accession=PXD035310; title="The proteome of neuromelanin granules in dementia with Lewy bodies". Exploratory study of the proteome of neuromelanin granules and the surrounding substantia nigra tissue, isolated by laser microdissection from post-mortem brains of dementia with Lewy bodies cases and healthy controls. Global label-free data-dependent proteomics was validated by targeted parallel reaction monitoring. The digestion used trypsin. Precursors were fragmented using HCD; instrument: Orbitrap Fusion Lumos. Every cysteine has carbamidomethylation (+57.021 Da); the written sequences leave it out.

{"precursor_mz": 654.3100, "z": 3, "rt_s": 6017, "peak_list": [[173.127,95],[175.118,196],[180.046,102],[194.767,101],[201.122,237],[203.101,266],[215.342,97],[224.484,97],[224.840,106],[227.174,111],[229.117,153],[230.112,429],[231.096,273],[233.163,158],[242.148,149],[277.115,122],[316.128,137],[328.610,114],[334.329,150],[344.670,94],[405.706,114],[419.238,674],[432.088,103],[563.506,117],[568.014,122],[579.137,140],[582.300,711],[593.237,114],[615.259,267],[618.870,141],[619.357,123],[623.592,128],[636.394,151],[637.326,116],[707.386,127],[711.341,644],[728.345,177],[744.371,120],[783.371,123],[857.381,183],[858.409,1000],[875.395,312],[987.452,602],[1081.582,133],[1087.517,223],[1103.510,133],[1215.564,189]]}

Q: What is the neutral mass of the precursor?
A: (m/z − 1.00728) × 3 = 1959.908 Da.

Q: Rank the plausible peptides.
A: TESDLSIEVEFEYPFR
Confidence: very high

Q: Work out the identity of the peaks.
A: 175.118 -> y1 | 419.238 -> y3 | 582.300 -> y4 | 711.341 -> y5 | 858.409 -> y6 | 987.452 -> y7 | 1215.564 -> y9 | 231.096 -> b2 | 875.395 -> b8 | 1103.510 -> b10 | 615.259 -> b6-H2O | 728.345 -> b7-H2O | 857.381 -> b8-H2O | 203.101 -> a2 | 173.127 -> LS-CO internal | 201.122 -> LS internal | 229.117 -> DL internal | 277.115 -> EF internal

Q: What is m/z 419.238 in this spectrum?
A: m/z: 419.238 | Ion: y3 | Description: the last 3 residues (PFR), charge 1+

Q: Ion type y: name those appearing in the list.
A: y1, y3, y4, y5, y6, y7 and y9.

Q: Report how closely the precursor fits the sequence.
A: Since the calculated m/z is 654.3107, the error works out to -1.0 ppm.